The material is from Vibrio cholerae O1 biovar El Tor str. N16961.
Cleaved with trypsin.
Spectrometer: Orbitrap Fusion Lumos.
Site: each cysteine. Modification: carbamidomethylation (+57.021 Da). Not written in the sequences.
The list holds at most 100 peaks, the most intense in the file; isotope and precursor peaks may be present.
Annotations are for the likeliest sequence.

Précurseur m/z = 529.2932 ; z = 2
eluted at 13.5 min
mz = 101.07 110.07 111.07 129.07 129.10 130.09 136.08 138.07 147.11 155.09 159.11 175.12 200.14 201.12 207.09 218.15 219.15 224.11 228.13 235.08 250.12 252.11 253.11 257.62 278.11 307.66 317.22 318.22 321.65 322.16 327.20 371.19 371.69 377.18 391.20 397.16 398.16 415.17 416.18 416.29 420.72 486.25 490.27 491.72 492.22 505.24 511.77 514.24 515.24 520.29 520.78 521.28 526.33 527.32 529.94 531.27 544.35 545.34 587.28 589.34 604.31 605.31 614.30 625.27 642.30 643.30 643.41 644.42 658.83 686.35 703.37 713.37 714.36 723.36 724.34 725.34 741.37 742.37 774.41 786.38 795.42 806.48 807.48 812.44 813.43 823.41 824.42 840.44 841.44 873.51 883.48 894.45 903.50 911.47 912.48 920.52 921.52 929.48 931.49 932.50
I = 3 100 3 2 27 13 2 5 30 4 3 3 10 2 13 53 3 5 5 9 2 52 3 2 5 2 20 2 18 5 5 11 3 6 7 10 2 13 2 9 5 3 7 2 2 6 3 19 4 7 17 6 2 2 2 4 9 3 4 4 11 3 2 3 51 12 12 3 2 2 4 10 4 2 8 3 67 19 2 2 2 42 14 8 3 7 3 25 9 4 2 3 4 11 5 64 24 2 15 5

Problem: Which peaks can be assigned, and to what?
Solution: 101.07 is imm. Q; 110.07 is imm. H; 111.07 is imm. H M+1; 129.10 is y1-H2O; 130.09 is y1-NH3; 136.08 is imm. Y; 147.11 is y1; 200.14 is y2-H2O; 201.12 is y2-NH3; 218.15 is y2; 219.15 is y2 M+1; 224.11 is a2; 228.13 is internal VQ; 235.08 is b2-NH3; 250.12 is internal NY-CO; 252.11 is b2; 253.11 is b2 M+1; 257.62 is b4++; 278.11 is internal NY; 317.22 is y3; 318.22 is y3 M+1; 321.65 is b5++; 322.16 is b5++ M+1; 327.20 is internal VQV; 371.19 is b6++; 371.69 is b6++ M+1; 377.18 is internal NYV; 391.20 is internal YVQ; 397.16 is b3-H2O; 415.17 is b3; 416.18 is b3 M+1; 416.29 is y4; 420.72 is b7++; 486.25 is a4; 490.27 is internal YVQV; 505.24 is internal NYVQ; 514.24 is b4; 515.24 is b4 M+1; 520.29 is parent-H2O++; 520.78 is parent-NH3++; 521.28 is parent-NH3++ M+1; 527.32 is y5-NH3; 544.35 is y5; 614.30 is a5; 625.27 is b5-NH3; 642.30 is b5; 643.30 is b5 M+1; 643.41 is y6; 644.42 is y6 M+1; 713.37 is a6; 723.36 is b6-H2O; 724.34 is b6-NH3; 725.34 is b6-NH3 M+1; 741.37 is b6; 742.37 is b6 M+1; 806.48 is y7; 807.48 is y7 M+1; 812.44 is a7; 823.41 is b7-NH3; 824.42 is b7-NH3 M+1; 840.44 is b7; 841.44 is b7 M+1; 883.48 is a8; 894.45 is b8-NH3; 903.50 is y8-NH3; 911.47 is b8; 912.48 is b8 M+1; 920.52 is y8; 921.52 is y8 M+1

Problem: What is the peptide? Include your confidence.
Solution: HNYVQVVAK (very high)

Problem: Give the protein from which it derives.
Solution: Lipoprotein (VC_0973, Q9KTC9), residues 40 to 48.

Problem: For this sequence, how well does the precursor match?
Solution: Theory gives m/z 529.2931; the error is then +0.2 ppm.